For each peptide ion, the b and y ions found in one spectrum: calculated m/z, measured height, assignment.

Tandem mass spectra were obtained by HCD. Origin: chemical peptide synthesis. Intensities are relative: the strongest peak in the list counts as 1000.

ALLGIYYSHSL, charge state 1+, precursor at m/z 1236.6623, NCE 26
> 1105.5676 | 1000 b10
> 606.2882 | 783 y5
> 769.3515 | 740 y6
> 356.1928 | 698 y3
> 1018.5356 | 591 b9
> 443.2249 | 575 y4
> 1052.5411 | 387 y9
> 794.4447 | 338 b7
> 939.4570 | 327 y8
> 631.3813 | 268 b6

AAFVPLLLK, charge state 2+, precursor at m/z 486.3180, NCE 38
> 583.4178 | 1000 y5
> 373.2809 | 319 y3
> 260.1969 | 262 y2
> 290.1499 | 259 b3
> 143.0815 | 255 b2
> 147.1128 | 168 y1
> 682.4861 | 159 y6
> 486.3650 | 116 y4
> 292.2125 | 114 y5^2
> 829.5546 | 59 y7
> 900.5917 | 11 y8
> 389.2183 | 4 b4
> 341.7467 | 3 y6^2

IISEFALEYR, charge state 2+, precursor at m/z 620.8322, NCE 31
> 1014.4891 | 1000 y8
> 798.4145 | 395 y6
> 227.1754 | 209 b2
> 651.3461 | 185 y5
> 927.4570 | 134 y7
> 338.1823 | 127 y2
> 1127.5731 | 110 y9
> 580.3090 | 103 y4
> 175.1190 | 80 y1
> 467.2249 | 48 y3
> 314.2074 | 46 b3
> 564.2902 | 11 y9^2
> 443.2500 | 8 b4
> 399.7109 | 7 y6^2

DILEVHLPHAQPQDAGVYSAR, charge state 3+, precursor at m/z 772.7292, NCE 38
> 1063.5167 | 1000 y10
> 229.1183 | 969 b2
> 723.3784 | 746 y7
> 175.1190 | 426 y1
> 838.4053 | 417 y8
> 342.2024 | 406 b3
> 1496.7241 | 333 y14
> 471.2449 | 324 b4
> 652.3413 | 306 y6
> 1262.6124 | 240 y12
> 707.3723 | 235 b6
> 966.4639 | 203 y9
> 820.4564 | 203 b7
> 496.2514 | 167 y4
> 527.7877 | 158 b9^2
> 748.8657 | 127 y14^2
> 532.2620 | 117 y10^2
> 1191.5753 | 104 y11
> 700.3393 | 99 y13^2
> 570.3134 | 80 b5
> 333.1881 | 77 y3
> 1054.5680 | 74 b9
> 563.3062 | 70 b10^2
> 1399.6713 | 69 y13
> 861.4339 | 53 b16^2
> 246.1561 | 41 y2

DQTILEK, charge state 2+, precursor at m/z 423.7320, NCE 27
> 603.3712 | 1000 y5
> 389.2395 | 523 y3
> 244.0928 | 378 b2
> 276.1554 | 287 y2
> 502.3235 | 245 y4
> 147.1128 | 203 y1
> 345.1405 | 78 b3
> 366.2185 | 12 y6^2
> 731.4298 | 9 y6
> 571.3086 | 8 b5
> 251.6654 | 7 y4^2
> 302.1892 | 2 y5^2

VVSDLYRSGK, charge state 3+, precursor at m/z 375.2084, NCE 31
> 463.2405 | 1000 y8^2
> 610.3307 | 775 y5
> 723.4148 | 600 y6
> 362.2110 | 490 y6^2
> 147.1128 | 400 y1
> 838.4418 | 385 y7
> 925.4738 | 319 y8
> 419.7245 | 312 y7^2
> 512.7747 | 242 y9^2
> 447.2674 | 227 y4
> 199.1441 | 204 b2
> 291.1663 | 128 y3
> 204.1343 | 88 y2

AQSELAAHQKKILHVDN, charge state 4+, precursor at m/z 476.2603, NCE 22
> 568.3127 | 1000 y15^3
> 200.1030 | 213 b2
> 133.0608 | 59 y1
> 743.9281 | 53 y13^2
> 610.9989 | 47 y16^3
> 687.3860 | 43 y12^2
> 496.2878 | 34 y13^3
> 539.3020 | 34 y14^3
> 590.6601 | 29 b16^3
> 651.8675 | 28 y11^2
> 616.3489 | 15 y10^2
> 248.0877 | 13 y2
> 287.1350 | 12 b3
> 547.8195 | 9 y9^2
> 552.3177 | 8 b15^3
> 347.1561 | 7 y3
> 519.2950 | 7 b14^3
> 710.3832 | 7 y6
> 458.5931 | 6 y12^3
> 419.7427 | 5 y7^2
> 529.2617 | 5 b5
> 434.9141 | 5 y11^3
> 416.1776 | 5 b4
> 398.2193 | 4 b11^3
> 484.2150 | 4 y4
> 411.2350 | 3 y10^3

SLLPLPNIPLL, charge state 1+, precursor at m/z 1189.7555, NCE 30
> 342.2387 | 1000 y3
> 666.4185 | 828 y6
> 848.5240 | 340 b8
> 876.5553 | 332 y8
> 735.4399 | 310 b7
> 411.2602 | 234 b4
> 524.3442 | 224 b5
> 455.3228 | 218 y4
> 314.2074 | 205 b3
> 201.1234 | 117 b2

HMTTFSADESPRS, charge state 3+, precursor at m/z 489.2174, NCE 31
> 690.3053 | 1000 y6
> 446.2358 | 909 y4
> 575.2784 | 686 y5
> 106.0499 | 482 y1
> 359.2037 | 477 y3
> 471.2020 | 392 b4
> 269.1067 | 360 b2
> 761.3424 | 354 y7
> 618.2704 | 288 b5
> 705.3025 | 193 b6
> 848.3745 | 180 y8
> 370.1544 | 106 b3
> 891.3665 | 97 b8
> 180.1055 | 78 y3^2
> 353.1549 | 70 b6^2
> 776.3396 | 52 b7
> 262.1510 | 42 y2
> 223.6215 | 29 y4^2

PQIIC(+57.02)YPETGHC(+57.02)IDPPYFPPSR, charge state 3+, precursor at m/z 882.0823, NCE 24
> 960.4938 | 1000 y8
> 842.8765 | 620 b14^2
> 226.1186 | 558 b2
> 339.2027 | 373 b3
> 935.4330 | 302 y16^2
> 1210.0641 | 238 y20^2
> 1096.9801 | 228 y18^2
> 480.7505 | 205 y8^2
> 1153.5221 | 181 y19^2
> 456.2565 | 95 y4
> 452.2867 | 92 b4
> 1075.5208 | 74 y9
> 1016.9647 | 64 y17^2
> 728.8210 | 57 b12^2
> 822.3854 | 51 y14^2
> 175.1190 | 43 y1

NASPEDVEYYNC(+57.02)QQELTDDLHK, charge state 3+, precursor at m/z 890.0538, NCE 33
> 186.0873 | 1000 b2
> 728.3574 | 356 y6
> 284.1717 | 329 y2
> 970.4840 | 270 y8
> 841.4414 | 267 y7
> 273.1194 | 220 b3
> 512.2827 | 193 y4
> 627.3097 | 170 y5
> 1500.6747 | 161 y12
> 397.2558 | 156 y3
> 1098.5426 | 131 y9
> 1663.7380 | 116 y13
> 1386.6318 | 113 y11
> 147.1128 | 89 y1
> 1226.6012 | 51 y10
> 1085.4733 | 50 y17^2
> 1198.5210 | 48 y19^2
> 1826.8014 | 41 y14
> 913.9044 | 37 y14^2
> 832.3727 | 36 y13^2
> 750.8410 | 33 y12^2
> 693.8195 | 27 y11^2
> 1955.8440 | 26 y15
> 978.4257 | 21 y15^2

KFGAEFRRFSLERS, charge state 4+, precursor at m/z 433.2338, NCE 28
> 534.6110 | 1000 y13^3
> 399.8878 | 250 y9^3
> 485.5881 | 233 y12^3
> 533.2719 | 19 b5
> 106.0499 | 10 y1
> 504.2776 | 9 y4
> 591.3097 | 9 y5
> 391.1936 | 8 y3
> 490.2614 | 4 b12^3
> 276.1707 | 4 b2
> 262.1510 | 3 y2